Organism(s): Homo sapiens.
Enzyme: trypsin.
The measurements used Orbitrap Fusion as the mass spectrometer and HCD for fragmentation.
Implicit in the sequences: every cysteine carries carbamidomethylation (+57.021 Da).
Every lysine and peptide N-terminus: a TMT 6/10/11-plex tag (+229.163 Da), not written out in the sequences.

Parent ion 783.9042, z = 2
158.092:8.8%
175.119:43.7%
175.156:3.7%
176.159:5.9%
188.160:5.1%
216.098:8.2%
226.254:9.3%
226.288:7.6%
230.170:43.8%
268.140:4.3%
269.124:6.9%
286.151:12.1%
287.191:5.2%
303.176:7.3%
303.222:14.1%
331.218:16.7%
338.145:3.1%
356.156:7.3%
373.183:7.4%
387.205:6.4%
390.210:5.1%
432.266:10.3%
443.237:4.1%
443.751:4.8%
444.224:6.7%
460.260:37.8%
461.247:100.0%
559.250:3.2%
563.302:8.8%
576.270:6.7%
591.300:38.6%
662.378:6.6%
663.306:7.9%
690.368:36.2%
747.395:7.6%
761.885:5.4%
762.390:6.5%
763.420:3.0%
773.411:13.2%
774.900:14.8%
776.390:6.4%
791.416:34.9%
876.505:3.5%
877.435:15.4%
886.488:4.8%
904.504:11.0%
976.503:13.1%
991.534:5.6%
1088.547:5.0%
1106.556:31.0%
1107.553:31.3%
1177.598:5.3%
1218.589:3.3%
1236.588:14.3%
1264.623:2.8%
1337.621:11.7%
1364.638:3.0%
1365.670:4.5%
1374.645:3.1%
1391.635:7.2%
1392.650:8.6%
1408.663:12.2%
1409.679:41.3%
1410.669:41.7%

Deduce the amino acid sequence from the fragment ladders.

Precursor m/z 783.9042 at 2+ works out to 1565.794 Da neutral mass.

Take water plus a proton (19.018) as the start and read the y series from the C-terminus:
y1 175.119: +156.101 = R
y2 303.176: +128.057 = Q
y3 390.210: +87.034 = S
y4 461.247: +71.037 = A
y5 576.270: +115.023 = D
y6 663.306: +87.036 = S
y7 776.390: +113.084 = L/I
y8 877.435: +101.045 = T
y9 976.503: +99.068 = V
y10 1107.553: +131.050 = M
y11 1236.588: +129.035 = E
Remaining mass between the last y ion and MH+: 330.21 = T with the terminal +229.16

Starting from a proton (1.007), the b series reads from the N-terminus:
b1 331.218: +330.211 = T with the terminal +229.16
b2 460.260: +129.042 = E
b3 591.300: +131.040 = M
b4 690.368: +99.068 = V
b5 791.416: +101.048 = T
b6 904.504: +113.088 = L/I
b7 991.534: +87.030 = S
b8 1106.556: +115.022 = D
b9 1177.598: +71.042 = A
b10 1264.623: +87.025 = S
Gap from the last b ion to MH+ - H2O: 284.17 = a gap, perhaps Q + R

Matched to TEMVTISDASQR, 1565.792 Da calc. The masses do not tell L from I, so that choice is not read from the ladders.

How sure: secure, 99%
Interpreted peaks: y1-NH3 (158.092) | y1 (175.119) | internal SQ (216.098) | intact tag (230.170) | y2-NH3 (286.151) | y2 (303.176) | a1 (303.222) | b1 (331.218) | y3-NH3 (373.183) | y3 (390.210) | a2 (432.266) | y4-H2O (443.237) | y4-NH3 (444.224) | b2 (460.260) | y4 (461.247) | y5-NH3 (559.250) | a3 (563.302) | y5 (576.270) | b3 (591.300) | a4 (662.378) | y6 (663.306) | b4 (690.368) | a5 (763.420) | b5-H2O (773.411) | parent-H2O++ (774.900) | y7 (776.390) | b5 (791.416) | a6 (876.505) | y8 (877.435) | b6-H2O (886.488) | b6 (904.504) | y9 (976.503) | b7 (991.534) | b8-H2O (1088.547) | b8 (1106.556) | y10 (1107.553) | b9 (1177.598) | y11-H2O (1218.589) | y11 (1236.588) | b10 (1264.623)